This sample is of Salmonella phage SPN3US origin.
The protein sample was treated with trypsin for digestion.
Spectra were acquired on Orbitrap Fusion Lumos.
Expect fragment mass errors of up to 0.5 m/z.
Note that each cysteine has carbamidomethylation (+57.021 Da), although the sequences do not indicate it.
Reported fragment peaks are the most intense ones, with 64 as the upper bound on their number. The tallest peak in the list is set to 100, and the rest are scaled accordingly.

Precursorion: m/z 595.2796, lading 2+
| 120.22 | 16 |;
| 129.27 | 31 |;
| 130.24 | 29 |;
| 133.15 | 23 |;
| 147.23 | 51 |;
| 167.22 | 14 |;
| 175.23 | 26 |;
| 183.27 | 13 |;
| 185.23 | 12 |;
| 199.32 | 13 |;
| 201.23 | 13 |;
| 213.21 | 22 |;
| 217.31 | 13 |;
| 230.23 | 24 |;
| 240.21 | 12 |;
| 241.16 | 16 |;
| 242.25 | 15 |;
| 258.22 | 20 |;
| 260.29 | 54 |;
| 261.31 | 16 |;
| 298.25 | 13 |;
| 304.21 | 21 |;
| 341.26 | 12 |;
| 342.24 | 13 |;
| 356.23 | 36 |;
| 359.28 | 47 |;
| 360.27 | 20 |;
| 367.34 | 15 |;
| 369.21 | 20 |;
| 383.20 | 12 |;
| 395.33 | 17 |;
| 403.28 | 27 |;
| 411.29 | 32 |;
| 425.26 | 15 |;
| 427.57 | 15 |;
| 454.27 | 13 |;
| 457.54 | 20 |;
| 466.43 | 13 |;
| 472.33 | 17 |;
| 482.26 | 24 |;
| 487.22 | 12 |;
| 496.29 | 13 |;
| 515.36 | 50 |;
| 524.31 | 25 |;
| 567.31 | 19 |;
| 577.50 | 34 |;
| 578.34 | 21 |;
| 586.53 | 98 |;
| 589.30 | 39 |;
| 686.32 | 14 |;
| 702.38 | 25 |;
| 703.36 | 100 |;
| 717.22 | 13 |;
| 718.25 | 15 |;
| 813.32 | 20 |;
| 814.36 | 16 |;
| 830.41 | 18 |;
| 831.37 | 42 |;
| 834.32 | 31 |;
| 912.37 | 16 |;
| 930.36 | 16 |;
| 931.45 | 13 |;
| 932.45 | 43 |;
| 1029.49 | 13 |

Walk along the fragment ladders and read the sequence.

The precursor has m/z 595.2796 and charge 2+, which gives a neutral mass of 1188.545 Da.

y ions read from the C-terminal end; the starting point is water plus a proton (19.018):
y1 175.23: +156.21 = R
y2 304.21: +128.98 = E
y3 403.28: +99.07 = V
y4 589.30: +186.02 = W
y5 703.36: +114.06 = N
y6 834.32: +130.96 = M
Last y ion to MH+: 355.23 = an unassigned stretch

With a proton (1.007) as the starting point, the b ladder from the N-terminus reads:
b? 356.23: +355.22 = an unassigned stretch
b? 487.22: +130.99 = M

So far the sequence reads [gap 355.22]MNWVER, with masses in place of the unread parts.

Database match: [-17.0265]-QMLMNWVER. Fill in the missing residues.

[-17.0265]-QML weighs 355.157, for the gap of 355.22.
The whole peptide comes to 1188.542 Da, against 1188.545 measured.

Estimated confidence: firm, 99%
Ions assigned: y1 (175.23) | y2 (304.21) | b3 (356.23) | y3 (403.28) | b4 (487.22) | precursor-H2O++ (586.53) | y4 (589.30) | y5-NH3 (686.32) | y5 (703.36) | y6 (834.32)